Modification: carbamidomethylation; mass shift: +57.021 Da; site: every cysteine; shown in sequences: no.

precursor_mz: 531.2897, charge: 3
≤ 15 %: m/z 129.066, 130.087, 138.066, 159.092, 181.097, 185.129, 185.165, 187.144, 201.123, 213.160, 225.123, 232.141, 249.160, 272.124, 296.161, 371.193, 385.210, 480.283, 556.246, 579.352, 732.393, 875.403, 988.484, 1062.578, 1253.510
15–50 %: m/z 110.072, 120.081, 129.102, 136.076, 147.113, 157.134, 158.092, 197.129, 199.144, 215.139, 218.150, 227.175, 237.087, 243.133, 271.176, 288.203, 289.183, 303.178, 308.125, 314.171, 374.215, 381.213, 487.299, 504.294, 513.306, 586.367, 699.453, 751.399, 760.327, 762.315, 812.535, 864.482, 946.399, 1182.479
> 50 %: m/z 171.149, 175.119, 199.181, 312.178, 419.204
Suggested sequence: ELDNGNHIIVLAAGR
Confidence: 0.99
Runners-up: none
Molecular formula: C68H114N22O22 | Calculated monoisotopic mass: 1590.8478 Da | Intensity explained: 27% | Cleavages seen: 9 of 14 | Species: Spodoptera frugiperda | Precursor neutral mass: 1590.847 Da | Residues whose order the peaks leave open: E1-L2, D3-H7
What each peak is:
- imm. H, 110.07
- y_1-NH3, 158.09
- y_1, 175.12
- a_2, 215.14
- b_2-H2O, 225.12
- y_2, 232.14
- b_2, 243.13
- y_3, 303.18
- y_4, 374.22
- y_5, 487.30
- y_6, 586.37
- y_7, 699.45
- b_7-H2O, 762.32
- y_8, 812.54
- b_8-H2O, 875.40
- b_9-H2O, 988.48

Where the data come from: The study's record names Spodoptera frugiperda and Trichoplusia ni. Sample details: strain: Sf21; material: cells; extract: tryptic peptides, high pH reversed-phase prefractionated; method: MaxQuant Andromeda peak list, HCD FTMS. Proteins were cut into peptides with trypsin. These are deconvoluted peaks, so an ion of higher charge, the precursor included, can appear at its 1+ m/z.